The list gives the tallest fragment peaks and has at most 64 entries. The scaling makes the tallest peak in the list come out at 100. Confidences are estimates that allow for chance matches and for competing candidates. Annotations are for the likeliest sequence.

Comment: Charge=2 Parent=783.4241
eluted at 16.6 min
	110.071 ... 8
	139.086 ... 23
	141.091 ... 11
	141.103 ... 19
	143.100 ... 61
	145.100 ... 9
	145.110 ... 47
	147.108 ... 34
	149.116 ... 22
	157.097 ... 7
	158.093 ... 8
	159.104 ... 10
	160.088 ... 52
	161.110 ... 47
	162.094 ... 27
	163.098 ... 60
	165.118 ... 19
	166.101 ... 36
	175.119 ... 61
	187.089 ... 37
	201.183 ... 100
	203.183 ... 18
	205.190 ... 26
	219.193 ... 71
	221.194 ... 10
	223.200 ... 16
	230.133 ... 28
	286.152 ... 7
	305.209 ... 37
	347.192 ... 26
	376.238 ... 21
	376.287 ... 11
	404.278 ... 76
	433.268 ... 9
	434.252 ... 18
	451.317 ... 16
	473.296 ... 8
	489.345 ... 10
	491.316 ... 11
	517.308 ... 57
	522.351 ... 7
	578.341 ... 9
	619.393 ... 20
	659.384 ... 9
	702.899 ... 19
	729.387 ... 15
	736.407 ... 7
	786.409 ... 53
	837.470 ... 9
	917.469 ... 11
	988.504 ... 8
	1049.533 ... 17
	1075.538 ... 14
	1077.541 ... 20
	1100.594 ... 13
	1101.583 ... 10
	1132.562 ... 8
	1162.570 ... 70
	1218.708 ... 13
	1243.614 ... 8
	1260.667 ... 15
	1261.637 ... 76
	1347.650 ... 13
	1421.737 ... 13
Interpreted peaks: 158.09 y1-NH3, 175.12 y1, 286.15 y2-NH3, 376.29 a1, 404.28 b1, 473.30 b2-H2O, 491.32 b2, 517.31 y4, 578.34 b3, 729.39 y6, 736.41 b5, 837.47 b6, 917.47 y8, 988.50 y9, 1049.53 b8, 1075.54 y10, 1162.57 y11
Candidate: (itraq8)-VSSASTPDITQR
P(correct): 99%
PTMs: an iTRAQ 8-plex tag on the N-terminus
Elemental formula: C58[13C]7H112N19[15N]O24
Calculated mass: 1564.8364 Da
Precursor mass error: -1.7 ppm
Bonds covered: 8 of 11
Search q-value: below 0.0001
Neutral mass: 1564.834 Da

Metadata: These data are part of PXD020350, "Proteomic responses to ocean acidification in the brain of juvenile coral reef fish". Sample species: Acanthochromis polyacanthus. The study examines how elevated CO2 (short-term, long-term developmental and inter-generational exposure) affects the brain proteome of 5-week-old juvenile spiny damselfish whose parents were either behaviourally sensitive or tolerant to elevated CO2. Pools of three brains per treatment and parental phenotype were labelled with iTRAQ 8-plex, giving two experiments (two family lines) each mixing four CO2 treatments for two parental phenotypes. Conditions of this sample: material: whole brain; time: juvenile, 5 weeks old; extract: protein, tryptic peptides, SCX fractionated; mixed channels: control and elevated CO2 (short-term, long-term, inter-generational) for sensitive and tolerant parental phenotypes. Peptides were produced with trypsin as the protease. Measured on Q Exactive HF.